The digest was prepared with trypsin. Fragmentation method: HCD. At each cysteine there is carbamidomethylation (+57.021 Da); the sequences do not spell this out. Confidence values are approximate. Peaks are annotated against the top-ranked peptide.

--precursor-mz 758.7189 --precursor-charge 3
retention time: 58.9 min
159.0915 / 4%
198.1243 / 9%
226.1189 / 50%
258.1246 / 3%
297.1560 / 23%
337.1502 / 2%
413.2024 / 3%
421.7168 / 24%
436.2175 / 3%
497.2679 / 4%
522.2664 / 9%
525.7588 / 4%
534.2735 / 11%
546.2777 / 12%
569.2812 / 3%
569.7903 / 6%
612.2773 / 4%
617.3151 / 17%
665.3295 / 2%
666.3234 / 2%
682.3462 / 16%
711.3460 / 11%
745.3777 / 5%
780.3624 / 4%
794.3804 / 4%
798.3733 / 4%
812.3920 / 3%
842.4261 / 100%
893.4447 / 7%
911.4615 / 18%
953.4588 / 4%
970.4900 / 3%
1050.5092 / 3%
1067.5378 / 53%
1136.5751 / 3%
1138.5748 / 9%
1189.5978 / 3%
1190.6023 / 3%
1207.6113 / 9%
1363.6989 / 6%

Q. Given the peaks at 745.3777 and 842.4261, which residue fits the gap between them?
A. The gap equals 97.0484 and corresponds to proline (P), which has a residue mass of 97.0528.

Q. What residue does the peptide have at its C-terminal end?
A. Arginine [R].

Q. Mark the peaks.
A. 546.2777 y5 | 617.3151 y6 +A | 745.3777 y7 +Q | 842.4261 y8 +P | 421.7168 y8²⁺ | 970.4900 y9 +Q | 1067.5378 y10 +P | 534.2735 y10²⁺ | 1138.5748 y11 +A | 569.7903 y11²⁺ | 682.3462 y13²⁺ +PQ | 258.1246 b2 +WA | 612.2773 b6 | 711.3460 b7 +V | 798.3733 b8 +S | 911.4615 b9 +L | 1136.5751 b11 +PQ | 1207.6113 b12 +A | 413.2024 y8-NH3²⁺ | 953.4588 y9-NH3 | 1050.5092 y10-NH3 | 525.7588 y10-NH3²⁺ | 780.3624 b8-H2O | 893.4447 b9-H2O | 1189.5978 b12-H2O | 198.1243 int. PQ-CO | 226.1189 int. PQ | 297.1560 int. PQA | 522.2664 int. PQAPQ | 159.0915 W immonium | 1190.6023 b12-H2O iso1

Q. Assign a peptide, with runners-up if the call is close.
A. WAEGPAVSLPQAPQPQAGGWGR(me)
Assignment confidence: 99%

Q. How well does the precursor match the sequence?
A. The error is +0.3 ppm, given a calculated m/z of 758.7187.

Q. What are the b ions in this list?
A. b2, b6, b7, b8, b9, b11 and b12.